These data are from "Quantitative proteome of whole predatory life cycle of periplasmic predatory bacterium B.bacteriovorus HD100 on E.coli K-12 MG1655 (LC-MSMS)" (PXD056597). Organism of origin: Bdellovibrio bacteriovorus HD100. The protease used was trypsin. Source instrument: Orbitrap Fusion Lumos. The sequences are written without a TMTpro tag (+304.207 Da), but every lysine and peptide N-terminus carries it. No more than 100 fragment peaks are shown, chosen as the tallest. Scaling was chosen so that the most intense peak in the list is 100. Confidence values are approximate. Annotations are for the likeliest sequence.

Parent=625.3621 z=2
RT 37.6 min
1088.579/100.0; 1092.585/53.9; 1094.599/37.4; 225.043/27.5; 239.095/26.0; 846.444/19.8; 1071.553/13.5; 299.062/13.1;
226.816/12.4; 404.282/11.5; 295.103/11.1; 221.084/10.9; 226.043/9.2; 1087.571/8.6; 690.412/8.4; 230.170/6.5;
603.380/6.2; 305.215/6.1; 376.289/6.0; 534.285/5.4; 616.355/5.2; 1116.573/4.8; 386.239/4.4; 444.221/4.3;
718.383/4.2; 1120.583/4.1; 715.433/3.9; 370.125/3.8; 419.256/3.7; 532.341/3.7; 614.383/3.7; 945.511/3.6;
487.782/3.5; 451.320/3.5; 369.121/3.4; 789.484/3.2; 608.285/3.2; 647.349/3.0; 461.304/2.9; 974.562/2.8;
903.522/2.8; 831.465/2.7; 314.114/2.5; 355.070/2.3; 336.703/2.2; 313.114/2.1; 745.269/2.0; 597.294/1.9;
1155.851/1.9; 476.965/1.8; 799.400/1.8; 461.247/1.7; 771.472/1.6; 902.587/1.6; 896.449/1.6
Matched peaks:
ion	m/z
intact tag	305.215
a1	376.289
b1	404.282
y4-NH3	444.221
y4	461.247
b2	461.304
b3	532.341
b4	603.380
parent-H2O^2	616.355
y6	647.349
b5	690.412
y7	718.383
b6-H2O	771.472
b6	789.484
y9	846.444
b7	903.522
b8	974.562
Peptide call: VGAASVNATR (99%)
Mods: only the fixed ones | Theoretical neutral mass: 1248.7111 Da | Precursor mass error: -1.2 ppm | Bonds covered: 8 of 9 | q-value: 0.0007 | Protein match: Putative hemagglutinin/hemolysin-related protein (Bd0688, Q6MQ00) | Organism: Bdellovibrio bacteriovorus | Observed mass: 1248.710 Da | Residues the ladder does not order: T9-R10